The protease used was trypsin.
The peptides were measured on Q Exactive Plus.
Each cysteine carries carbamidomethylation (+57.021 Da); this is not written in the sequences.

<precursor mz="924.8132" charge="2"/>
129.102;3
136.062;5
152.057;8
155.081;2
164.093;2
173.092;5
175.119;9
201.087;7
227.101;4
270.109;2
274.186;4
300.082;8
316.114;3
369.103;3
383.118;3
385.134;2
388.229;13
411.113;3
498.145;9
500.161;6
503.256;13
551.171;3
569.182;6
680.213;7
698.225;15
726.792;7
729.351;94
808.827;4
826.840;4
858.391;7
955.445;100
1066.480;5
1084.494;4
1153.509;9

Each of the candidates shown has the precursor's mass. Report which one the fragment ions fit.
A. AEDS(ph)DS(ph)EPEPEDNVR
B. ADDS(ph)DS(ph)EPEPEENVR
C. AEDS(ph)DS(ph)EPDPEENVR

Which one? A, AEDS(ph)DS(ph)EPEPEDNVR. b and y ion matches: 10 for A, 3 for B and 8 for C.

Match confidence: very strong
What each peak is: 173.092 [a2] | 175.119 [y1] | 201.087 [b2] | 227.101 [EP internal] | 274.186 [y2] | 316.114 [b3] | 385.134 [b4-98] | 388.229 [y3] | 500.161 [b5-98] | 503.256 [y4] | 729.351 [y6] | 858.391 [y7] | 955.445 [y8] | 1066.480 [y9-18] | 1084.494 [y9] | 1153.509 [y10-98]